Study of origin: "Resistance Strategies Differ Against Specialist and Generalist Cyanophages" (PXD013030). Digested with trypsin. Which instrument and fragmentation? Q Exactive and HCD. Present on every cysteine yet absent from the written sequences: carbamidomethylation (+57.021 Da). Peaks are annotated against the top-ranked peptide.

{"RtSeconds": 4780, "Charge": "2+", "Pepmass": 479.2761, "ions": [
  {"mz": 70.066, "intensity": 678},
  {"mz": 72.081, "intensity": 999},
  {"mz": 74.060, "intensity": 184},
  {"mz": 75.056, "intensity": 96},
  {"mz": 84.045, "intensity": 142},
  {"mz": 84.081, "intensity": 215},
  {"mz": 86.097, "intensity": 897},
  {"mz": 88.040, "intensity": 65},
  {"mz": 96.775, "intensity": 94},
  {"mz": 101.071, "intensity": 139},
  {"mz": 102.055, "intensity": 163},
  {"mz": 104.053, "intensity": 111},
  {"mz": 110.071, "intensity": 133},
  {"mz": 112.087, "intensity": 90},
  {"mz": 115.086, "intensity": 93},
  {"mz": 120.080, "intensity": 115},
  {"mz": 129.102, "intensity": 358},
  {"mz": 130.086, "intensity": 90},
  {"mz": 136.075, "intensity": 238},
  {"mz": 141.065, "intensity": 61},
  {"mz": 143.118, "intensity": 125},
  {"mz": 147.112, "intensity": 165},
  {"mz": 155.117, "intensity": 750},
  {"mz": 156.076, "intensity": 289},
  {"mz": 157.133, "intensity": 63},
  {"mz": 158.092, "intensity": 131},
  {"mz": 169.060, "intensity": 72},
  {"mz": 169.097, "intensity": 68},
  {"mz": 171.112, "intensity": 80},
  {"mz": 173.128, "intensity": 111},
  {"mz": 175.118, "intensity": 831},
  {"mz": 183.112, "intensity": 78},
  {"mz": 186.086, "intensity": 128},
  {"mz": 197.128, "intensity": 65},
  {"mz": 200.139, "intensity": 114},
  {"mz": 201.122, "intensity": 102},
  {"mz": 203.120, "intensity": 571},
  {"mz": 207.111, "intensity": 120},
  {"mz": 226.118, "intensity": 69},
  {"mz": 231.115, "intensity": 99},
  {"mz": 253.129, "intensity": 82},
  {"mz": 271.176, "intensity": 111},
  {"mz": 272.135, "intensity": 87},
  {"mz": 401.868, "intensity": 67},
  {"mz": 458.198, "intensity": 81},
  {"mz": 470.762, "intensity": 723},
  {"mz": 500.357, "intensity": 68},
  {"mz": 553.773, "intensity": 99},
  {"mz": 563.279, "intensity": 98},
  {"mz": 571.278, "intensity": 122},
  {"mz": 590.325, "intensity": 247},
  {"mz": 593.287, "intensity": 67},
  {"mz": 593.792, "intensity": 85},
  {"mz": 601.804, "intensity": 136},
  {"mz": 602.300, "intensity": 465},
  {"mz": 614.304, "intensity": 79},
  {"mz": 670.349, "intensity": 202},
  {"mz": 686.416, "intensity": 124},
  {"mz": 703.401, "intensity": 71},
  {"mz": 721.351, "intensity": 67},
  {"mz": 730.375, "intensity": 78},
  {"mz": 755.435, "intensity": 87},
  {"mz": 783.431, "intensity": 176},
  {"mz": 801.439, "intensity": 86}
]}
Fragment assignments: 175.118 -> y1 +R, 500.357 -> y4 +IVL, 686.416 -> y6 +GE, 801.439 -> y7 +D, 272.135 -> b2 +RD, 458.198 -> b4 +GE, 571.278 -> b5 +I, 670.349 -> b6 +V, 783.431 -> b7 +L, 158.092 -> y1-NH3, 271.176 -> y2-NH3, 755.435 -> a7, 470.762 -> precursor-NH3^2+, 72.081 -> imm(V), 84.045 -> imm(E-H2O), 86.097 -> imm(L/I), 88.040 -> imm(D), 102.055 -> imm(E), 112.087 -> imm(R-NH3)
Candidate: RDGEIVLR (99%)
Mods: none | Theoretical neutral mass: 956.5403 Da | Mass error: -2.8 ppm | Bond coverage: 6 of 7 | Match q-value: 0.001 | Residues whose order the peaks leave open: G3-E4